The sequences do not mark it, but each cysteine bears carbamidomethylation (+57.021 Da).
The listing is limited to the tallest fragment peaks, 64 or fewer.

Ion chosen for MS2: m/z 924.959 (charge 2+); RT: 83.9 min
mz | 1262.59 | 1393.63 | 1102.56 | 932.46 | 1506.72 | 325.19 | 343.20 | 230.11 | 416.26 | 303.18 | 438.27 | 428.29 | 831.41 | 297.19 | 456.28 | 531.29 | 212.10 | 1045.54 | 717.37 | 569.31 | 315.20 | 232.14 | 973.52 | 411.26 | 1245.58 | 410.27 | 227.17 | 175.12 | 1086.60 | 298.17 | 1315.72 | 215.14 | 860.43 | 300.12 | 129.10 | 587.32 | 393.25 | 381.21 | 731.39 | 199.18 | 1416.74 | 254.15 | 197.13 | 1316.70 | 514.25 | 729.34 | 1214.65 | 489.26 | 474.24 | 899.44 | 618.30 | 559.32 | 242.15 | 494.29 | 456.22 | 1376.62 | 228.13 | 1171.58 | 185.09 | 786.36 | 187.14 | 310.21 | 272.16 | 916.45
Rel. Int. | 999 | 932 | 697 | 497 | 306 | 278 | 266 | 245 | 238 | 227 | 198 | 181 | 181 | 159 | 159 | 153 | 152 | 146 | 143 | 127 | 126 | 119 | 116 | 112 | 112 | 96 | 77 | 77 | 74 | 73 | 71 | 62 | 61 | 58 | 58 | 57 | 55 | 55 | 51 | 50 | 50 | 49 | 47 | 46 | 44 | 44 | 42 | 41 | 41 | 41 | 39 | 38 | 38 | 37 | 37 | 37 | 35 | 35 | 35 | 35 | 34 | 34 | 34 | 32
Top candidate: AGTLLMCGLTNWDIAGR [very strong, 99%]
Chemical formula: C79H129N23O24S2
Theoretical neutral mass: 1847.9022 Da
Share of listed intensity explained: 82%
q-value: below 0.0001
Order not fixed by the main ion series: A1-T3
Assignments: y1 (175.12), int. TL-CO (187.14), int. TL-H2O (197.13), int. LL-CO (199.18), b3-H2O (212.10), int. TL (215.14), int. LL (227.17), b3 (230.11), y2 (232.14), int. IAG (242.15), int. GTL-H2O (254.15), int. GTL (272.16), y3 (303.18), a4 (315.20), b4-H2O (325.19), b4 (343.20), y4 (416.26), a5 (428.29), b5-H2O (438.27), b5 (456.28), y5 (531.29), a6 (559.32), b6-H2O (569.31), b6 (587.32), y6 (717.37), b7-H2O (729.34), b8-H2O (786.36), y7 (831.41), b9-H2O (899.44), precursor-NH3²⁺ (916.45), y8 (932.46), y9 (1045.54), y10 (1102.56), y11-NH3 (1245.58), y11 (1262.59), y12 (1393.63), y13 (1506.72)

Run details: Sample origin: Nasonia vitripennis. The digest was prepared with trypsin. Instrument used: Q Exactive HF.